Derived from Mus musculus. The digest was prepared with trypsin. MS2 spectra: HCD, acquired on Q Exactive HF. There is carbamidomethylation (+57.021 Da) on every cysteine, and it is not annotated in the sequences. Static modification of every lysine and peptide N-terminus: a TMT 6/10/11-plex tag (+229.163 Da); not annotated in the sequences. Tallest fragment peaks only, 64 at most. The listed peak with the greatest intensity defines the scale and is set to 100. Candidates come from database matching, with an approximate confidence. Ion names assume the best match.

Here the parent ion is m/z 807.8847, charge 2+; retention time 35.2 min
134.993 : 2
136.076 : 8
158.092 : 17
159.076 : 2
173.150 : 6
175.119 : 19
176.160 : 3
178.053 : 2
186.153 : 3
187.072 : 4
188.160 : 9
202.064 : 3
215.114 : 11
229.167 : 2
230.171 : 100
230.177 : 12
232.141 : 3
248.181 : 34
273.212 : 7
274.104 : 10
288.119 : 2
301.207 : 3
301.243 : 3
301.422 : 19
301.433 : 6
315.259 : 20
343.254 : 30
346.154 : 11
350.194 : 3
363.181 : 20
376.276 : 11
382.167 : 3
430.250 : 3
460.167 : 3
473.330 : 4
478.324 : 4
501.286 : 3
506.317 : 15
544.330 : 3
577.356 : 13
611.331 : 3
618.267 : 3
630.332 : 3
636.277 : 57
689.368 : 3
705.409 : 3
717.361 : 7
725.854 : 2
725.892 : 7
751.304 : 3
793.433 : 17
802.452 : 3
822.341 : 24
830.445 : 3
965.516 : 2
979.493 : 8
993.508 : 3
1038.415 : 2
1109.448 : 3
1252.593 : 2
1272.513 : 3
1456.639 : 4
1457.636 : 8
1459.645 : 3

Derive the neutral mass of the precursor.
Mass (neutral) 1613.755 Da, computed as (m/z − 1.00728) × 2.

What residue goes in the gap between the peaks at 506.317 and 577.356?
The gap comes to 71.039. The residue that fits is alanine (A), residue mass 71.037.

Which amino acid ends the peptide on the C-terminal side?
It is arginine (R).

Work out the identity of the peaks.
230.17: intact tag | 636.28: y6 | 343.25: b1 | 822.34: y8 | 315.26: a1 | 363.18: y3 | 175.12: y1 | 158.09: y1-NH3 | 793.43: b5 | 506.32: b2 | 577.36: b3 | 215.11: y2-NH3 | 346.15: y3-NH3 | 274.10: int(ADS) | 979.49: b7 | 136.08: Y immonium | 478.32: a2 | 187.07: int(DA) | 1272.51: y12 | 232.14: y2 | 618.27: y6-H2O | 751.30: y7 | 1109.45: y11 | 1038.42: y10 | 159.08: int(DA-CO) | 288.12: int(ATD) | 1252.59: b10

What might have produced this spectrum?
LYATDADSGEMGR, probability 0.99

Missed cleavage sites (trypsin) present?
None were missed.

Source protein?
Protocadherin-20 (Pcdh20, Q8BIZ0), residues 558 to 570.

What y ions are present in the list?
y1, y2, y3, y6, y7, y8, y10, y11 and y12.

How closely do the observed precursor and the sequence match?
The calculated value is m/z 807.8852, and the resulting error is -0.6 ppm.